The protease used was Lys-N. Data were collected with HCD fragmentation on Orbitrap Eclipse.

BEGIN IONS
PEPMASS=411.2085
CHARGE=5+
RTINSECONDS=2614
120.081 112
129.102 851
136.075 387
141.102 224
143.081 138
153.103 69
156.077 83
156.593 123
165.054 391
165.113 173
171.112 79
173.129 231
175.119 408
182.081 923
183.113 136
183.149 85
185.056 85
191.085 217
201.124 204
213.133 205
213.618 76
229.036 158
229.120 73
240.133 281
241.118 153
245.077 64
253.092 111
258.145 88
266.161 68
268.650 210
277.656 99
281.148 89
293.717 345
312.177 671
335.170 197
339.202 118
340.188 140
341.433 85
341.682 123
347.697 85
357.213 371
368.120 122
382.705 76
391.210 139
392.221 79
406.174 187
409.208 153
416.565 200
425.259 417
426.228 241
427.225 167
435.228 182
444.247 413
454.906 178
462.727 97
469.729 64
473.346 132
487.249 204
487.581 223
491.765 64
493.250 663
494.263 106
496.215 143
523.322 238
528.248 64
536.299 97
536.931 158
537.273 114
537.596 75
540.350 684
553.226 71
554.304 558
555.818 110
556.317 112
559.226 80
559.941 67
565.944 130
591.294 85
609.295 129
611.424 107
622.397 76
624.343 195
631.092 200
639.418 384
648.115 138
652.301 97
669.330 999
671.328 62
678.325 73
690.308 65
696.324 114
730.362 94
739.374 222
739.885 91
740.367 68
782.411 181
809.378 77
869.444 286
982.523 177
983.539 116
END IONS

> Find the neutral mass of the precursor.
Taking the proton mass 1.00728 off the m/z and then multiplying by 5 gives 2051.006 Da.

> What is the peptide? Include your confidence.
KEVSMDDHKLSLDELHR
Assignment confidence: secure, 99%

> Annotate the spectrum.
y_2²⁺	156.593
LS-CO internal	173.129
y_1	175.119
LS-H2O internal	183.113
LS internal	201.124
y_3²⁺	213.133
b_4-H2O²⁺	213.618
EV internal	229.120
b_2-H2O	240.133
b_2-NH3	241.118
DE internal	245.077
DH internal	253.092
b_2	258.145
HK internal	266.161
y_4-H2O²⁺	268.650
y_4²⁺	277.656
y_2	312.177
y_5²⁺	335.170
b_3-H2O	339.202
b_3-NH3	340.188
b_3	357.213
DDH internal	368.120
y_6-H2O²⁺	382.705
y_10³⁺	416.565
y_3	425.259
b_4-H2O	426.228
b_4-NH3	427.225
y_7²⁺	435.228
b_4	444.247
y_11³⁺	454.906
y_8²⁺	491.765
y_12³⁺	493.250
DDHK internal	496.215
y_4-H2O	536.299
y_13³⁺	536.931
y_4-NH3	537.273
y_4	554.304
y_9²⁺	555.818
y_9²⁺ iso1	556.317
y_14³⁺	565.944
y_10²⁺	624.343
y_5-NH3	652.301
y_5	669.330
b_6	690.308
y_12-H2O²⁺	730.362
y_12²⁺	739.374
y_6	782.411
y_7	869.444
y_8	982.523

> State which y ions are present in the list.
y1, y2, y3, y4, y5, y6, y7, y8, y9, y10, y11, y12, y13 and y14.

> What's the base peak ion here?
The m/z 669.330 peak is y_5, meaning the last 5 residues (DELHR), charge 1+.

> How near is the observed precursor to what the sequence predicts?
Using the theoretical m/z of 411.2094, one obtains an error of -2.2 ppm.

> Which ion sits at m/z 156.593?
Ion: y_2²⁺. m/z: 156.593. Corresponds to the last 2 residues (HR), charge 2+.